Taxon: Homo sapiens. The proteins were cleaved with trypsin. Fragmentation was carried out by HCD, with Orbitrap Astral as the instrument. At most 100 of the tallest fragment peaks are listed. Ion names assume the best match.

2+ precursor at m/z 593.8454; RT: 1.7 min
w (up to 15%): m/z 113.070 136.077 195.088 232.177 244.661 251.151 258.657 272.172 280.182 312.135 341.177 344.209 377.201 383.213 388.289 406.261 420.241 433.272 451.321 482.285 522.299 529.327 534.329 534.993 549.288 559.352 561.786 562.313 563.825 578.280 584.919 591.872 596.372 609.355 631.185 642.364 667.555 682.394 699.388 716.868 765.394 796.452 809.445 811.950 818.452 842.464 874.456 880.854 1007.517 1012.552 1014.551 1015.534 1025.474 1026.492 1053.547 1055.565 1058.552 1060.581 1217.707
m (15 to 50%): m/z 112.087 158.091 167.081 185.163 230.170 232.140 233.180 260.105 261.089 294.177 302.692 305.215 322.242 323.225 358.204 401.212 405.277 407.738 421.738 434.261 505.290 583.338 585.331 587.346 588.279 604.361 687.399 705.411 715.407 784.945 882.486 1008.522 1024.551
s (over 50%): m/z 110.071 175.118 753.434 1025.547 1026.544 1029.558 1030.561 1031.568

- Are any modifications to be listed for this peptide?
  Yes. What should be reported: a TMTpro tag on the N-terminus.

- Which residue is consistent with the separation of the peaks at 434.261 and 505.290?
  The gap comes to 71.029. The residue that fits is alanine (A), residue mass 71.037.

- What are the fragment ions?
  110.071 [immonium H], 112.087 [immonium R-NH3], 158.091 [y(1)-NH3], 175.118 [y(1)], 232.140 [y(2)], 305.215 [whole tag], 406.261 [a(1)], 421.738 [b(5)++], 434.261 [b(1)], 482.285 [y(4)], 505.290 [b(2)], 583.338 [y(5)], 585.331 [p-NH3++], 604.361 [b(3)], 682.394 [y(6)], 687.399 [b(4)-H2O], 705.411 [b(4)], 753.434 [y(7)], 842.464 [b(5)]

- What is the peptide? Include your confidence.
  [+304.2071]-EAVTHIGR (0.99)

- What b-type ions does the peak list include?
  b1, b2, b3, b4 and b5.

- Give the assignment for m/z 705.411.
  The signal at m/z 705.411 corresponds to b(4), namely the first 4 residues (EAVT), charge 1+.

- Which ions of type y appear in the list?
  y1, y2, y4, y5, y6 and y7.

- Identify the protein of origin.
  Eukaryotic translation initiation factor 4E (EIF4E, P06730), residues 174 to 181.